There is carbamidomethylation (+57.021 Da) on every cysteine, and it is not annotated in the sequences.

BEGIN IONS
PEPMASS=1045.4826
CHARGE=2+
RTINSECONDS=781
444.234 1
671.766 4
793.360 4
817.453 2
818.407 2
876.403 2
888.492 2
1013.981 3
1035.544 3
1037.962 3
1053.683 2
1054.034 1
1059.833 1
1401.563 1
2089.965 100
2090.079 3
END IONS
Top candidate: IQNQHGDM[Oxidation]DFAQAASELAK
Conf.: strong
PTMs: oxidation on M8
Precursor error: -1.3 ppm
Explained intensity: 85%
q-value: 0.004
Residues the ladder does not order: I1-D7, M8-D9, A13-K19
Labelled peaks:
2089.97 → precursor
793.36 → b7
1035.54 → y10
817.45 → y8
888.49 → y9
876.40 → b8-CH4SO
1401.56 → b12

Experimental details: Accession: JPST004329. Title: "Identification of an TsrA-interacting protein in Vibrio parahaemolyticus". The peptides come from proteins digested with trypsin.